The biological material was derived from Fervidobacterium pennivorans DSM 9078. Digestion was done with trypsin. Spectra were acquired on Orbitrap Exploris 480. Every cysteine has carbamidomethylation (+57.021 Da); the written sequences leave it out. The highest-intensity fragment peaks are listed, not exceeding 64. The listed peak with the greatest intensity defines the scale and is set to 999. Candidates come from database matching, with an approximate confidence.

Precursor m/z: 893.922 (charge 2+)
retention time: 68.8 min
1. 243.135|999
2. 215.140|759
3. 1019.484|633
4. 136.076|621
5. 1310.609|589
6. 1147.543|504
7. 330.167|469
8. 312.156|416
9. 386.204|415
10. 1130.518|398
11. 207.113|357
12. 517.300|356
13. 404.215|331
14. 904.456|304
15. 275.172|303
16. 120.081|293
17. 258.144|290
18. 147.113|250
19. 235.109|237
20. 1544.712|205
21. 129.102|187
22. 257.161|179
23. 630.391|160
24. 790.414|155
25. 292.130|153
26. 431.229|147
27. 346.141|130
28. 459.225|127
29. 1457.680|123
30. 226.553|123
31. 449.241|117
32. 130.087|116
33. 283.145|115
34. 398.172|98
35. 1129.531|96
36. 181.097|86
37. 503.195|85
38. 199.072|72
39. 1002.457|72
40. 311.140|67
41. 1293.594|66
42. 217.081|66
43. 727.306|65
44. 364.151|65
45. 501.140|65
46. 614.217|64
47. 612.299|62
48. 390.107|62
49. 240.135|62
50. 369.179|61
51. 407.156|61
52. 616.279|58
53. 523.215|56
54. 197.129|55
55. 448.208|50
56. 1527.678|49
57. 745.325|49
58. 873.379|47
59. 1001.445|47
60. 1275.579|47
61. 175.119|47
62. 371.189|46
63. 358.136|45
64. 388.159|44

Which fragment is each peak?
- immonium F, 120.081
- y1-H2O, 129.102
- y1-NH3, 130.087
- immonium Y, 136.076
- y1, 147.113
- int(ES-H2O), 199.072
- int(SF-CO), 207.113
- a2, 215.140
- int(ES), 217.081
- int(SF), 235.109
- b2, 243.135
- y2-H2O, 257.161
- y2-NH3, 258.144
- y2, 275.172
- int(FY-CO), 283.145
- int(YQ), 292.130
- int(FY), 311.140
- b3-H2O, 312.156
- b3, 330.167
- int(ESF-H2O), 346.141
- int(QDN), 358.136
- int(ESF), 364.151
- y3-H2O, 386.204
- int(DNC), 390.107
- int(SFY), 398.172
- y3, 404.215
- int(YQD), 407.156
- b4-H2O, 459.225
- int(DNCL), 503.195
- y4, 517.300
- y6, 790.414
- y7, 904.456
- y8-NH3, 1002.457
- y8, 1019.484
- y9-H2O, 1129.531
- y9-NH3, 1130.518
- y9, 1147.543
- y10, 1310.609
- y11, 1457.680
- y12-NH3, 1527.678
- y12, 1544.712

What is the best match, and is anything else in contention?
LESFYQDNCLLEQK, probability 0.99

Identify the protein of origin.
Elongation factor Ts (tsf, H9UB54), residues 148 to 161.

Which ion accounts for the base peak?
The ion observed at m/z 243.135 is b2. It represents the first 2 residues (LE), charge 1+.

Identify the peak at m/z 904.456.
That peak, m/z 904.456, is y7: the last 7 residues (NCLLEQK), charge 1+.